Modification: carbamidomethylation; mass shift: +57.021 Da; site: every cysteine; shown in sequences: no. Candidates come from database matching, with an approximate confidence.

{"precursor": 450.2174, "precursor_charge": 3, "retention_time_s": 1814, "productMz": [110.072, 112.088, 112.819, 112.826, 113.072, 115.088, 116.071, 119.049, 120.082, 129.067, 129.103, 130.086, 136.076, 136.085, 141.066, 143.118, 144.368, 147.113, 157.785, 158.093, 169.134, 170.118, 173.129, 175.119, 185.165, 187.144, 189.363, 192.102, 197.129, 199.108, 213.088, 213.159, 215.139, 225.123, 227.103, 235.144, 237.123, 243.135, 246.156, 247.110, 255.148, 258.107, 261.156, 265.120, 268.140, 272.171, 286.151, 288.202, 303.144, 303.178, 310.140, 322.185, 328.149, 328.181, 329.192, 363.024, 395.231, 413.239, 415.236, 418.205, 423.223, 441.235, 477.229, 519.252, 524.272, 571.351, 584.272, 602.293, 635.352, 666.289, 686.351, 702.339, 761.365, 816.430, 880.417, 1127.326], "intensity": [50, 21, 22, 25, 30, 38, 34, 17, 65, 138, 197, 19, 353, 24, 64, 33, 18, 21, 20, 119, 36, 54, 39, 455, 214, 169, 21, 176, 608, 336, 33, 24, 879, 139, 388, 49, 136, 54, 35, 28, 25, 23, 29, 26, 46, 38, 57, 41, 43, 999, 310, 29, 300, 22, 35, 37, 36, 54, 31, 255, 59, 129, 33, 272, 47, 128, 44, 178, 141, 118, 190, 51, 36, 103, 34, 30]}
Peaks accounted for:
- 303.178: y(3)
- 215.139: a(2)
- 175.119: y(1)
- 310.140: internal PET-H2O
- 328.149: internal PET
- 519.252: y(5)
- 418.205: y(4)
- 602.293: y(6)-CH4SO
- 225.123: b(2)-H2O
- 441.235: internal LPET
- 158.093: y(1)-NH3
- 666.289: y(6)
- 286.151: y(3)-NH3
- 243.135: b(2)
- 761.365: y(7)-H2O
- 246.156: y(2)
- 880.417: y(8)
- 112.088: immonium R-NH3
What it could be:
1. ELPETLM[+15.9949]TDGAR (99%)
Modifications: oxidation on M7
Calculated mass: 1347.6340 Da
Error: -2.7 ppm

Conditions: Sample: Homo sapiens. Proteins were subjected to digestion with trypsin. Fragmentation technique: HCD.